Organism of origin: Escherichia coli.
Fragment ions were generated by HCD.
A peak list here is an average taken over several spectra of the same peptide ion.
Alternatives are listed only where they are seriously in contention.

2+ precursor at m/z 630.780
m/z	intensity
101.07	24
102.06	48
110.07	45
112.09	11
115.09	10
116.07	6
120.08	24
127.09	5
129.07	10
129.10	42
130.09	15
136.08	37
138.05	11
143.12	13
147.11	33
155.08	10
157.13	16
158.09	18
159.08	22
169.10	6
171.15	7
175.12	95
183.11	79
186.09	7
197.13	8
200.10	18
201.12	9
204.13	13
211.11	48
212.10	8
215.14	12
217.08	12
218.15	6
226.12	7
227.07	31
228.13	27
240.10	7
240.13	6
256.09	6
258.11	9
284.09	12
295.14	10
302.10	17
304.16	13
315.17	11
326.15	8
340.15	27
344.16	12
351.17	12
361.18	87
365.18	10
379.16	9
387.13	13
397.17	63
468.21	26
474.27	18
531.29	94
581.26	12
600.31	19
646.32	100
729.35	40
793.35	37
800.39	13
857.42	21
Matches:
  Q(pyro)VEGAM(ox)N(deam)GIGER [confident]
PTMs: cyclisation to pyroglutamate on Q1, oxidation on M6 and deamidation on N7; Chemical formula: C50H81N15O21S; Calculated mass: 1259.5452 Da; Intensity explained: 62%; From protein: 2-isopropylmalate synthase (leuA, P09151); Protein positions: 224-235; Species: Escherichia coli; Residues the ladder does not order: Q1-V2
Assigned peaks:
int(GA-CO): 101.07
E immonium: 102.06
R-NH3 immonium: 112.09
int(GA): 129.07
y1-NH3: 158.09
y1: 175.12
a2: 183.11
b2: 211.11
int(GIG): 228.13
int(EGA-H2O): 240.10
int(EGA): 258.11
y2: 304.16
b3: 340.15
y3-NH3: 344.16
y3: 361.18
b4-H2O: 379.16
b4: 397.17
b5: 468.21
y4: 474.27
y5: 531.29
y6: 646.32
y7-CH4SO: 729.35
y7: 793.35
y8-CH4SO: 800.39
y9-CH4SO: 857.42